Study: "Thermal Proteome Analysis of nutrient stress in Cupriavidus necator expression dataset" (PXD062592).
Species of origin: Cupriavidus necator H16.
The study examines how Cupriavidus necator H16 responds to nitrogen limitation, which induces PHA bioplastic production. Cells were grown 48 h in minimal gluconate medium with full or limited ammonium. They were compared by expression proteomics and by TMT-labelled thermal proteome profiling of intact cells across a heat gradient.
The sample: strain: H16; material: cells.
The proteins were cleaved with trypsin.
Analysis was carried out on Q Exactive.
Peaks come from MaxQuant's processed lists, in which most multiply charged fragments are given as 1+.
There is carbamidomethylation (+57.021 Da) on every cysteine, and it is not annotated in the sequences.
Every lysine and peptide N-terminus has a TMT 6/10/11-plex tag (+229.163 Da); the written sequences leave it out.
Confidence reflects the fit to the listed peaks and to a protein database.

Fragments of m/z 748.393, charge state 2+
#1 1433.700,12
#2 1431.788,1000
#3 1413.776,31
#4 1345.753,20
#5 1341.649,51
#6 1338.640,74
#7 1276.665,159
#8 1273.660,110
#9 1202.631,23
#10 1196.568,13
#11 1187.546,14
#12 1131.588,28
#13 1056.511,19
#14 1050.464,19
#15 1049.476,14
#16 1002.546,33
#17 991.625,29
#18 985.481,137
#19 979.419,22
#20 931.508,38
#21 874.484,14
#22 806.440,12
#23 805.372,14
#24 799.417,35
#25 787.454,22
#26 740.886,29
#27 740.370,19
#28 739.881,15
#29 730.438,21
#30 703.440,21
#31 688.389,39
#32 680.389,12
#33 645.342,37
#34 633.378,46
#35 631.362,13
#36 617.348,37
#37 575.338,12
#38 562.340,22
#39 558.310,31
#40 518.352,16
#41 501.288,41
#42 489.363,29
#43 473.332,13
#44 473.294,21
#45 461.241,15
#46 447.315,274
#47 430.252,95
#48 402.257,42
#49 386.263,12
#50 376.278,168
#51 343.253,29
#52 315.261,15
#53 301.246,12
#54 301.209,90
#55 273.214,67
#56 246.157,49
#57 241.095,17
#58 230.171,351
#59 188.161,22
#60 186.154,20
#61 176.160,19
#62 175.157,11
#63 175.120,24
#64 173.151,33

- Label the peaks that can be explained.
  y1 +K (376.278); y2 +A (447.315); y3 +D (562.340); y4 +A (633.378); b1 +A (301.209); b2 +E (430.252); b3 +A (501.288); b4 +G (558.310); b5 +S (645.342); b9 (1049.476); y6-64 (787.454); y7-64 (874.484); y8-64 (931.508); y9-64 (1002.546); y10-64 (1131.588); b7-64 (799.417); b9-64 (985.481); a1 (273.214); a2 (402.257); a3 (473.294); a5 (617.348); precursor-17^2 (739.881); cleaved tag (230.171)

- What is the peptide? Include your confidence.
  AEAGSAM(+15.99)ADAK 99%

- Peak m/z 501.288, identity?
  m/z 501.288 is due to b3, that is, the first 3 residues (AEA), charge 1+.

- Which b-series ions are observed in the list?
  b1, b2, b3, b4, b5 and b9.

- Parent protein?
  LIPOPROTEIN (H16_A3341, Q0K6G1), residues 79 to 89.

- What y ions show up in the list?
  y1, y2, y3 and y4.